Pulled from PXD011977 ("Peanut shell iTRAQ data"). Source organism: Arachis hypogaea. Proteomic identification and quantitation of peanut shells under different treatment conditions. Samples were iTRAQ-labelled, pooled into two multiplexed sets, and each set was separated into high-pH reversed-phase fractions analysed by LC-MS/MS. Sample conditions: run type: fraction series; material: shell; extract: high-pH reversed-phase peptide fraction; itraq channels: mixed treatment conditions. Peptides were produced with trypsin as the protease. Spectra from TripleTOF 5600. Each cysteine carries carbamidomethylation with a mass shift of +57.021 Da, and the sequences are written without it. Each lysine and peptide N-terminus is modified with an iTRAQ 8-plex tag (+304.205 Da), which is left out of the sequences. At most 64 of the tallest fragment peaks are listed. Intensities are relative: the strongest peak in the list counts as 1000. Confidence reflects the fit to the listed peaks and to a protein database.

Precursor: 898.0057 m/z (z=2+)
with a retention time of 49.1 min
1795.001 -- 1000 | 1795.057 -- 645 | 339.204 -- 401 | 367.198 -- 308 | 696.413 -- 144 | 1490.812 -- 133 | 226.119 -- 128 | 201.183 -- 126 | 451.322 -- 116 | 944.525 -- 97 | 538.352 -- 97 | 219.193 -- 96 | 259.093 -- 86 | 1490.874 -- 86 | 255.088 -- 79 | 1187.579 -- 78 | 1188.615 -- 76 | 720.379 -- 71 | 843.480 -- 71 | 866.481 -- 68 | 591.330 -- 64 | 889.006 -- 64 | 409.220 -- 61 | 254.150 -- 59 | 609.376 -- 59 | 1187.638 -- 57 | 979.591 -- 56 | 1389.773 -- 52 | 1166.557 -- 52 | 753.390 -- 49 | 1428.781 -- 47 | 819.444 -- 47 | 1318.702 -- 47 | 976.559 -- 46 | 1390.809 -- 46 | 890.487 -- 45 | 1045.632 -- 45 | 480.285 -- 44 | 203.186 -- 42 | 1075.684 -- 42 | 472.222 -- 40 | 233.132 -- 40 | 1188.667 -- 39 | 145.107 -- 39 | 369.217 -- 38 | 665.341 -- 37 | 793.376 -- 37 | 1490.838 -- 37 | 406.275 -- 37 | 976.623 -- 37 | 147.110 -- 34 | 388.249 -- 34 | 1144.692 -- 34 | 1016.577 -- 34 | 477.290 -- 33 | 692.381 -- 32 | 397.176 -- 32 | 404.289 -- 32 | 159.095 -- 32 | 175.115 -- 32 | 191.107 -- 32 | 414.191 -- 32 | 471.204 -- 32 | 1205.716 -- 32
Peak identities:
m/z 367.198: y6-NH3++
m/z 409.220: y3
m/z 477.290: b2
m/z 480.285: y8-NH3++
m/z 591.330: b3
m/z 692.381: a4
m/z 720.379: b4
m/z 819.444: b5
m/z 889.006: precursor-H2O++
m/z 1045.632: b7
m/z 1144.692: b8
m/z 1389.773: y12
Candidate: TANEVIIVIEAYR (90%)
Mods: only the fixed ones | Theoretical neutral mass: 1794.0194 Da | Mass error: -12.6 ppm | Intensity explained: 15% | Protein's organism: Arachis hypogaea